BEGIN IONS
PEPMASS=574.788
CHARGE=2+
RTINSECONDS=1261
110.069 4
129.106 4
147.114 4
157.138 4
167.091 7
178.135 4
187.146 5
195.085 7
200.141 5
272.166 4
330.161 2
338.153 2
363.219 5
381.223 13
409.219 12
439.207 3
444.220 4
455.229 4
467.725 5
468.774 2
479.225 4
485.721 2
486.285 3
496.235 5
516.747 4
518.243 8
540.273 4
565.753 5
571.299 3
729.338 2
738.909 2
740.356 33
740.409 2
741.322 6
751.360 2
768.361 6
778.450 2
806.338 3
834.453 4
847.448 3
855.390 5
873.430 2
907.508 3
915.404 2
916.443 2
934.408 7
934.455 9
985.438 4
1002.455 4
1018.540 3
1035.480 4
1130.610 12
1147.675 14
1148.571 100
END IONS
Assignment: ITGHPFDFSK
Est. probability: 99%
Lower-ranked matches: none found
Modified residues: none | Monoisotopic mass: 1147.5662 Da | Matched intensity: 61% | Bonds covered: 8 of 9 | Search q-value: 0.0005 | Protein match: GDP dissociation inhibitor (X801_06348, A0A1S8WTQ2) | Residues: 430-439 | Residues whose order the peaks leave open: P5-F6
Peak assignments: y1 at 147.114, y3 at 381.223, y4 at 496.235, y6 at 740.356, y7++ at 439.207, y8 at 934.455, y8++ at 467.725, y9 at 1035.480, y9++ at 518.243, b3 at 272.166, b4 at 409.219, b7 at 768.361, b8 at 915.404, b9 at 1002.455, y4-NH3 at 479.225, y8-H2O at 916.443, a2 at 187.146, parent at 1148.571, immonium H at 110.069

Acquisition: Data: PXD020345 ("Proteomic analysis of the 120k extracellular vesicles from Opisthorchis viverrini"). Organism: Opisthorchis viverrini. Experimental condition: material: 120k extracellular vesicles from adult worm excretory/secretory products; medium: RPMI 1640 with 1% glucose; extract: intravesicular cargo proteins (sonication release); fraction: gel slice 3. Digestion of the proteins employed trypsin. MS/MS acquired on TripleTOF 6600.